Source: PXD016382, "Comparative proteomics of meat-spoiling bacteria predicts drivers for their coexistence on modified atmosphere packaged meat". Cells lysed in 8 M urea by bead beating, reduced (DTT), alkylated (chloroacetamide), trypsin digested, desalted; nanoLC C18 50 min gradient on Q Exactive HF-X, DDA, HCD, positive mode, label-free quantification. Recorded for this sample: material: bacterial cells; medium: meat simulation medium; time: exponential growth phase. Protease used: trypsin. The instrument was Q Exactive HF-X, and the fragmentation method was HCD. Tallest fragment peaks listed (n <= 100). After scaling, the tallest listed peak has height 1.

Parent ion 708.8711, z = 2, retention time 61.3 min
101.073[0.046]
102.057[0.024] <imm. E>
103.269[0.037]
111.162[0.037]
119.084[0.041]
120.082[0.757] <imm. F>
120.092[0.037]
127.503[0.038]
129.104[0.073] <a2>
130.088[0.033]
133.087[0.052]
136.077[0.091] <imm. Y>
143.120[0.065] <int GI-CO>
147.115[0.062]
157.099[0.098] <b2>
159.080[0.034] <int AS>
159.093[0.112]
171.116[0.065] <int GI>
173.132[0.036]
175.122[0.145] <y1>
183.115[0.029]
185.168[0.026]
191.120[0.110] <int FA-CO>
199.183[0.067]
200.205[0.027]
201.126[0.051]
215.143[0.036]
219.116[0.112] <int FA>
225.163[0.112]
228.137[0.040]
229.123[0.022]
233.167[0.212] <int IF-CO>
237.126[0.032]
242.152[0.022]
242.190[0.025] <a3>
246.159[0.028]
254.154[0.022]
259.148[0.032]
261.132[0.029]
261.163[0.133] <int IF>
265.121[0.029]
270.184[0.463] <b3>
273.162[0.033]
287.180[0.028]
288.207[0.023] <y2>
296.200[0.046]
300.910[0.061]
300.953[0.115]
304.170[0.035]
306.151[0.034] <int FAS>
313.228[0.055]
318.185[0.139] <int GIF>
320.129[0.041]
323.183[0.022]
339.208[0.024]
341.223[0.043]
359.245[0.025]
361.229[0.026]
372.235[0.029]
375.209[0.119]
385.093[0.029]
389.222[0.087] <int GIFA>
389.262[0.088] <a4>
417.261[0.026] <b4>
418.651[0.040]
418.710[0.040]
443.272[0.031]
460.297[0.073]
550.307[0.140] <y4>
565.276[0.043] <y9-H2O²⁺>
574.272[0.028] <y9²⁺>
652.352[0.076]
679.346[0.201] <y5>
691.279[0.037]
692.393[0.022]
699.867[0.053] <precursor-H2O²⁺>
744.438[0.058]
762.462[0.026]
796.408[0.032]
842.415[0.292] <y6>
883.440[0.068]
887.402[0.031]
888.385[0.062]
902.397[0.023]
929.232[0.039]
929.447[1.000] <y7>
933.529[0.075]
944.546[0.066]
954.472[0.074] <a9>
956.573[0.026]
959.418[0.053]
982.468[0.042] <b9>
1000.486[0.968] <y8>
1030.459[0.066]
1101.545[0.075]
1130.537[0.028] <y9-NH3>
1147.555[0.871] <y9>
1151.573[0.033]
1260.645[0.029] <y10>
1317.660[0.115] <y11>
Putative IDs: {"VGIFASYES[Formyl]FLR": 0.80}
Observed mass: 1415.728 Da